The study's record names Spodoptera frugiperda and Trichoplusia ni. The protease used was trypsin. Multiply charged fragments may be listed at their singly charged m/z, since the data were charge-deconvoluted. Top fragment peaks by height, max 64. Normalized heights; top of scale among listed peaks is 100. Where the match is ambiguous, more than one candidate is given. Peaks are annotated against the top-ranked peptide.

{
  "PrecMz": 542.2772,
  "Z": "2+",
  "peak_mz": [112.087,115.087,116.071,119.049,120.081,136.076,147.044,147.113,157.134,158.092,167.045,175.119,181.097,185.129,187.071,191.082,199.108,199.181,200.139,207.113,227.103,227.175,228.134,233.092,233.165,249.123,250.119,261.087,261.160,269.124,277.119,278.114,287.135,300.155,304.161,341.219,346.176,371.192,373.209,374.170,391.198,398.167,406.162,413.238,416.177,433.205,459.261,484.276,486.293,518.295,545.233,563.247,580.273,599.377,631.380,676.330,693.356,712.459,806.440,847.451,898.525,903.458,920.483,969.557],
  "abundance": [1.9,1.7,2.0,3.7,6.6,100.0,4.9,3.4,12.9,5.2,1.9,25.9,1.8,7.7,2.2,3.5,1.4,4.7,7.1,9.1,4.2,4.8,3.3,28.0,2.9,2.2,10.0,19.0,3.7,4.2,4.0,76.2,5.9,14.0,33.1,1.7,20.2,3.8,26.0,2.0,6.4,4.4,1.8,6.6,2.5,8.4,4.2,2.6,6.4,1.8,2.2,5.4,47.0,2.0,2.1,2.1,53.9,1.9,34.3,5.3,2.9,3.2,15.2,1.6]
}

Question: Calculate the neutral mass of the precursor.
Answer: The m/z less the proton mass (1.00728), all multiplied by 2, is 1082.540 Da.

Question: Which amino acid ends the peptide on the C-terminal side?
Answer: Arginine, written R.

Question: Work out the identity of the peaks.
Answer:
175.12  y(1)+
304.16  y(2)+
433.21  y(3)+
580.27  y(4)+
693.36  y(5)+
806.44  y(6)+
920.48  y(7)+
278.11  b(2)+
391.20  b(3)+
158.09  y(1)-NH3+
287.14  y(2)-NH3+
416.18  y(3)-NH3+
563.25  y(4)-NH3+
676.33  y(5)-NH3+
903.46  y(7)-NH3+
261.09  b(2)-NH3+
374.17  b(3)-NH3+
250.12  a(2)+
199.18  int IL-CO
200.14  int NI-CO
227.18  int IL
228.13  int NI
233.17  int LF-CO
249.12  int FE-CO
261.16  int LF
277.12  int FE
341.22  int NIL
406.16  int FEE
112.09  Imm-R-NH3
120.08  Imm-F
136.08  Imm-Y

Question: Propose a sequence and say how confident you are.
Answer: YNILFEER, probability 99%

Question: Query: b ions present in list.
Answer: b2 and b3.

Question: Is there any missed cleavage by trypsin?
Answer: Count: 0.

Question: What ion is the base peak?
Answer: Assignment for m/z 136.076: Imm-Y, i.e. the immonium ion of tyrosine.

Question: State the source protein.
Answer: SFRICE_018160 (SFRICE_018160, A0A2H1VR70, Spodoptera frugiperda), residues 104 to 111 (not unique: other genes encoding it, 1).